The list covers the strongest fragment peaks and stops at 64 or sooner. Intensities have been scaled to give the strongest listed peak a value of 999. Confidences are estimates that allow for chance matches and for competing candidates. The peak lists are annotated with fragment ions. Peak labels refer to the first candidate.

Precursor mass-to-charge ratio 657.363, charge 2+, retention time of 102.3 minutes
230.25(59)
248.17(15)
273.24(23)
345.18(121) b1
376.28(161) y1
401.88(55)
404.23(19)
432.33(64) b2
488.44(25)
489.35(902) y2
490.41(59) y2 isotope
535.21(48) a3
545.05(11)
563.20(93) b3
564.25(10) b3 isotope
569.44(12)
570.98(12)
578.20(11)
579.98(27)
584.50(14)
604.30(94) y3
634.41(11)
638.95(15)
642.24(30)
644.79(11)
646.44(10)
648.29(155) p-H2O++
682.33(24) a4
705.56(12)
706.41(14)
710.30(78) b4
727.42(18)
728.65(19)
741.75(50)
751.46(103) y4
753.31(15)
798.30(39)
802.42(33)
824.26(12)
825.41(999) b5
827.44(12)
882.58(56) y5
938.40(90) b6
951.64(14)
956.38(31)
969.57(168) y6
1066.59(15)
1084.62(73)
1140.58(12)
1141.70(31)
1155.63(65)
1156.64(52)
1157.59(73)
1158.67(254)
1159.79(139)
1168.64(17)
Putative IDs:
* [TMT6plex]-DSMFDIK[TMT6plex] (confidence 99%)
PTMs: a TMT 6/10/11-plex tag on the N-terminus and a TMT 6/10/11-plex tag on K7; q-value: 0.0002; Organism: Paratrimastix pyriformis

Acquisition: In terms of species, the sample is from Paratrimastix pyriformis. Recorded for this sample: material: cells; tmt channels: differential centrifugation subcellular fractions (LOPIT). Proteins were proteolysed with trypsin. Fragmentation: CID; instrument: Orbitrap Fusion. Fragments were measured at unit resolution, so match them within 0.5 m/z.